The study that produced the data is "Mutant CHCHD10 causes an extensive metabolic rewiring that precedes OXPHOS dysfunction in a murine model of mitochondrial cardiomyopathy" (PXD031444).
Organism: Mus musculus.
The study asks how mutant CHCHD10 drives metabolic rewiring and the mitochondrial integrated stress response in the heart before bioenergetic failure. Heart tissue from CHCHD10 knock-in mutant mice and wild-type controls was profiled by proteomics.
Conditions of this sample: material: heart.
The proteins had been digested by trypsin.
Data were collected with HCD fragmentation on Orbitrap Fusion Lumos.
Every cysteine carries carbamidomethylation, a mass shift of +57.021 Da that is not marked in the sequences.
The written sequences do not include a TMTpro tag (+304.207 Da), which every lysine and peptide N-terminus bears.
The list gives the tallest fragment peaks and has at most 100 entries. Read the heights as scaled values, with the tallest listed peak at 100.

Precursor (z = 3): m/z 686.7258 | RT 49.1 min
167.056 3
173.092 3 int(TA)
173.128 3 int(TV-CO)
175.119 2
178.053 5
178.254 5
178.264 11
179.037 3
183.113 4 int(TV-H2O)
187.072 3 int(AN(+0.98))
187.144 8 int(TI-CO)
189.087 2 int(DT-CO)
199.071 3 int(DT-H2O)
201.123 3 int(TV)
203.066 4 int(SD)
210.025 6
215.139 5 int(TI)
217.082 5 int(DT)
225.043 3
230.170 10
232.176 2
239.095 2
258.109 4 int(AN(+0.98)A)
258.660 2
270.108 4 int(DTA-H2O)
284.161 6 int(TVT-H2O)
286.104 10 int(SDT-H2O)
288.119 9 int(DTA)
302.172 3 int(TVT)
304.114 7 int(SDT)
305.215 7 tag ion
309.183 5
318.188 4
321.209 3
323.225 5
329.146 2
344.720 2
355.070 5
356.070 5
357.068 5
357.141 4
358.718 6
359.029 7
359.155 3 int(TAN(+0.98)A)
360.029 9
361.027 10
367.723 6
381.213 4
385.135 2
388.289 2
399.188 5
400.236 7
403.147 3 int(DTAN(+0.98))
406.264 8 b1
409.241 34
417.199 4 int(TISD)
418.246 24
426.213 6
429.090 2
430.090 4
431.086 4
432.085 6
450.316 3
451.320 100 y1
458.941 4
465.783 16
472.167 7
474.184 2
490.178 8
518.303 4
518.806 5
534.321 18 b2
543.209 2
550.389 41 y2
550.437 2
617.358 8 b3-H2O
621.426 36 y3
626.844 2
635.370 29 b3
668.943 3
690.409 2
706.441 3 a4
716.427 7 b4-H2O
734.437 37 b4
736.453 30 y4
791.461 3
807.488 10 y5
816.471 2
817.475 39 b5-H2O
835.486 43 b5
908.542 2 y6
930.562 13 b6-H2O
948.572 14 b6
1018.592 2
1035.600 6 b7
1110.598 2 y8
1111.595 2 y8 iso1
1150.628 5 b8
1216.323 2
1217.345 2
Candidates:
  TQTVTISDTAN(+0.98)AVK - 99%
Formula: C76[13C]14H154N18[15N]4O31; Theoretical neutral mass: 2057.1501 Da; Bonds covered: 13 of 13; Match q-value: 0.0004; Organism: Mus musculus; Neutral mass: 2057.156 Da